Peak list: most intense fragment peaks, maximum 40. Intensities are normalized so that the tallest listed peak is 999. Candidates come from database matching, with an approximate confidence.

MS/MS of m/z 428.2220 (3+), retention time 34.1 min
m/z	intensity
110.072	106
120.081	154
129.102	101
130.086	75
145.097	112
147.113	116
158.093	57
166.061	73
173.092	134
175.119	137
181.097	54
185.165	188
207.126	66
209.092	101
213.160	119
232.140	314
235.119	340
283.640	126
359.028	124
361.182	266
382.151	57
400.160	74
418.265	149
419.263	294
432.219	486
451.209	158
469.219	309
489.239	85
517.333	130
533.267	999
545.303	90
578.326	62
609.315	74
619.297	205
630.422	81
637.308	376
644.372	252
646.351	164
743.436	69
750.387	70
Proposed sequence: PHSFPAITAEGR
Assignment confidence: 99%
PTMs: none | Cleavages seen: 9 of 11 | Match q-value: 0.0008 | From protein: Phospho-2-dehydro-3-deoxyheptonate aldolase (Pden_4791, A1BBF8) | Observed mass: 1281.644 Da | Residues whose order the peaks leave open: P1-H2, S3-F4
Fragment annotation: 110.072 [imm. H] | 120.081 [imm. F] | 145.097 [internal TA-CO] | 158.093 [y1-NH3] | 173.092 [internal TA] | 175.119 [y1] | 181.097 [y3 2+] | 207.126 [a2] | 232.140 [y2] | 235.119 [b2] | 283.640 [b5 2+] | 361.182 [y3] | 432.219 [y4] | 451.209 [b4-H2O] | 469.219 [b4] | 533.267 [y5] | 609.315 [a6] | 619.297 [b6-H2O] | 637.308 [b6] | 646.351 [y6] | 750.387 [b7]

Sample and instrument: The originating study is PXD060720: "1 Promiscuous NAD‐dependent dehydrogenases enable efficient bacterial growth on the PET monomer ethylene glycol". The material is from Paracoccus denitrificans SD1. Sample conditions: material: cells. The peptides come from proteins digested with trypsin. MS/MS on Orbitrap Exploris 480, fragmentation by HCD.